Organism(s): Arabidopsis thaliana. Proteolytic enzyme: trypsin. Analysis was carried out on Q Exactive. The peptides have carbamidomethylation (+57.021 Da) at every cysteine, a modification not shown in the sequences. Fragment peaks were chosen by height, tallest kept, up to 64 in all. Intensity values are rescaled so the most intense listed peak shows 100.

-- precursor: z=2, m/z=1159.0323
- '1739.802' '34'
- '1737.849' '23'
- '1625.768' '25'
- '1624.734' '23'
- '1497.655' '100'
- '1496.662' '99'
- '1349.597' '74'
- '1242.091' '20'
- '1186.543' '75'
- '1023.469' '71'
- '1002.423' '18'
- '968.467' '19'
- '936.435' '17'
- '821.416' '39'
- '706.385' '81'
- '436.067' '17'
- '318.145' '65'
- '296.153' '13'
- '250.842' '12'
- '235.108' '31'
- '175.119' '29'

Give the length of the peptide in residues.
Residue count: 19.

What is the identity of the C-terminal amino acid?
Arginine (R).

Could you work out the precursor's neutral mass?
2316.050 Da [(m/z − 1.00728) × 2].

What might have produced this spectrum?
FSTLEDKFYYSDDFLVGDR
Certainty: 99%

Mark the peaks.
| m/z | ion |
|---|---|
| 175.119 | y1 |
| 235.108 | b2 |
| 318.145 | b3-18 |
| 706.385 | y6 |
| 821.416 | b7 |
| 936.435 | y8 |
| 968.467 | b8 |
| 1023.469 | y9 |
| 1186.543 | y10 |
| 1349.597 | y11 |
| 1496.662 | b12 |
| 1497.655 | b12 M+1 |
| 1624.734 | y13 |
| 1739.802 | y14 |

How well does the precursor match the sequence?
Calculation gives m/z 1159.0366, hence an error of -3.7 ppm.

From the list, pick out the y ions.
y1, y6, y8, y9, y10, y11, y13 and y14.

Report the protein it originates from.
F9D12.8 protein (F9D12.8, O81493), residues 222 to 240.

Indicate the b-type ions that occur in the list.
b2, b7, b8 and b12.